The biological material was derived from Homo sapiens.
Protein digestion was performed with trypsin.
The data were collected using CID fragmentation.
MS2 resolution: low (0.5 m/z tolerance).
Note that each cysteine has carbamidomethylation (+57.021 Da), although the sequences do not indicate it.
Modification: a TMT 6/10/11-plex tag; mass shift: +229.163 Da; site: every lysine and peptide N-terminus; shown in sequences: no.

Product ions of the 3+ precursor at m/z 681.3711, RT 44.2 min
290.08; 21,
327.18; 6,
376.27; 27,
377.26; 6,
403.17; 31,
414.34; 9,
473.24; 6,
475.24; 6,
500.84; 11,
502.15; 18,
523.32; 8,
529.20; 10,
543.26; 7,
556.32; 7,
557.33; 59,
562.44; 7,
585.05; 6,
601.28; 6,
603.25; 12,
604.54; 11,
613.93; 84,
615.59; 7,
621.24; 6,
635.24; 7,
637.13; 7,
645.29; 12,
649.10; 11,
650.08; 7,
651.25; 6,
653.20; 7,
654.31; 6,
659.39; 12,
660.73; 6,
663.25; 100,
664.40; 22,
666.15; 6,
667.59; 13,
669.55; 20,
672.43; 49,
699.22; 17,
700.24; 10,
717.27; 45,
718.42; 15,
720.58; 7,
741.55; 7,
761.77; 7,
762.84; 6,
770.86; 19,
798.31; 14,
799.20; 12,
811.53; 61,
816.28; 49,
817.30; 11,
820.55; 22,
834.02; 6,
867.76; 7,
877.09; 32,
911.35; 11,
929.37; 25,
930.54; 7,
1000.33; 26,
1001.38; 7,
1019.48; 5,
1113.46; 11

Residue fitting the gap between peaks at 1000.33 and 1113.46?
The gap comes to 113.13. The residue that fits is leucine or isoleucine (L/I), residue mass 113.08.

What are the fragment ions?
y2 290.08
y3 403.17
y4 502.15
y5 603.25
y6 717.27
y7 816.28
y8 929.37
b3 529.20
b8 1000.33
b8(2+) 500.84
b9 1113.46
b9(2+) 557.33
b10(2+) 613.93
b11(2+) 663.25
b13(2+) 770.86
b14(2+) 820.55
b15(2+) 877.09
y6-H2O 699.22
y7-H2O 798.31
b13-H2O(2+) 761.77
b14-H2O(2+) 811.53
y6 iso1 718.42
y7 iso1 817.30
y8 iso1 930.54
b8 iso1 1001.38

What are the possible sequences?
AIDPDSGDILVNTVLDR - confident, 99%

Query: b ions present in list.
b3, b8, b9, b10, b11, b13, b14 and b15.

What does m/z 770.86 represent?
The peak at m/z 770.86 belongs to b13(2+), i.e. the first 13 residues (AIDPDSGDILVNT), charge 2+.